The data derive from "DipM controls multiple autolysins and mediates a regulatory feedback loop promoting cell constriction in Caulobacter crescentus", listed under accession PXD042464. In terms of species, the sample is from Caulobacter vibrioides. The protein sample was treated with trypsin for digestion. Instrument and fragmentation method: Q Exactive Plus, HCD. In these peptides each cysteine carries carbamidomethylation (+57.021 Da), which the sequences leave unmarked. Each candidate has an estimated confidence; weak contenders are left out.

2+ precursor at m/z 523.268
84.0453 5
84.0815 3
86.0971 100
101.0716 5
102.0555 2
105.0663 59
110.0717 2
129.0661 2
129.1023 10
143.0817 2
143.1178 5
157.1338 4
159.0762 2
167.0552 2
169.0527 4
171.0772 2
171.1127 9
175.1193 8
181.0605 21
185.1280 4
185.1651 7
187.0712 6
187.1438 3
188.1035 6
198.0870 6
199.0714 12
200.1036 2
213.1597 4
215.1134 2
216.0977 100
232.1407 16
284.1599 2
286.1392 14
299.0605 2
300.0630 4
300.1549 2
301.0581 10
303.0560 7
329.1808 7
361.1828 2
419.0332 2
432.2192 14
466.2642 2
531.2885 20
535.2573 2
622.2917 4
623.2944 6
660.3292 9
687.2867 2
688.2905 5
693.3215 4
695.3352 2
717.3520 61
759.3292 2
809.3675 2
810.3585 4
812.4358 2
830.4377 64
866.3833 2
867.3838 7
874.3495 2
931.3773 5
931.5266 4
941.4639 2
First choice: SQLGEVAEGR
P(correct): 0.99
Other contenders: n/a
Modified residues: none | Monoisotopic mass: 1044.5200 Da | Matched intensity: 69% | Cleavages seen: 8 of 9 | Protein's organism: Caulobacter vibrioides | Neutral mass: 1044.521 Da | Stretches of unproven order: S1-Q2
Peak labels: 175.1193: y1, 232.1407: y2, 361.1828: y3, 432.2192: y4, 531.2885: y5, 660.3292: y6, 717.3520: y7, 830.4377: y8, 216.0977: b2, 329.1808: b3, 215.1134: y2-NH3, 941.4639: y9-NH3, 198.0870: b2-H2O, 199.0714: b2-NH3, 188.1035: a2, 143.1178: internal LG-CO, 159.0762: internal GE-CO, 171.1127: internal LG, 187.0712: internal GE, 286.1392: internal GEV, 300.1549: internal LGE, 84.0453: E-H2O immonium, 86.0971: L/I immonium, 101.0716: Q immonium, 102.0555: E immonium